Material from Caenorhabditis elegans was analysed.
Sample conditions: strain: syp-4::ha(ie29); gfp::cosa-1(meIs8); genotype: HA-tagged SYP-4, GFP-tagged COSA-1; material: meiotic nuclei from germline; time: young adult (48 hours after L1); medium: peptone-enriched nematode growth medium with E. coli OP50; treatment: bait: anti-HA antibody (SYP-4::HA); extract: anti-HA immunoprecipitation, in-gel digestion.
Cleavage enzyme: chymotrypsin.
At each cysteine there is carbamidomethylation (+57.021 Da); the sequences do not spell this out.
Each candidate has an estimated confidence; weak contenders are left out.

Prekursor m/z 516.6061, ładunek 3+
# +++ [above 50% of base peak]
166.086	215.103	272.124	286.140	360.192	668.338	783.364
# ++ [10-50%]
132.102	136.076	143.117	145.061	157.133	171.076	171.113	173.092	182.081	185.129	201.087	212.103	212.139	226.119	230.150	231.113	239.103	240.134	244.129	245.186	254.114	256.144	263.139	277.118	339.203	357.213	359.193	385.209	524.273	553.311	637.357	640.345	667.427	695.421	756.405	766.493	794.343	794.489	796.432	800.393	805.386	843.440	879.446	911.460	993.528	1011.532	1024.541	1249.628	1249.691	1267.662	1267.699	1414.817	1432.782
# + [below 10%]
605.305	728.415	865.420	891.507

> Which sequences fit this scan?
1) DGPRLEDKITKEF | firm

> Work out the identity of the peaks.
145.061 is a2; 166.086 is y1; 277.118 is y2-H2O; 357.213 is internal DKI; 359.193 is internal TKE; 524.273 is y4; 637.357 is y5; 640.345 is a6; 668.338 is b6; 783.364 is b7; 911.460 is b8; 1024.541 is b9; 1432.782 is y12

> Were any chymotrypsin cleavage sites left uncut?
Uncut after L5; total 1.

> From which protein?
Serine/threonine-protein phosphatase 5 (pph-5, Q9NES8), residues 177 to 189.

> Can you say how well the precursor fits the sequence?
Computed m/z 516.6070, giving -1.7 ppm error.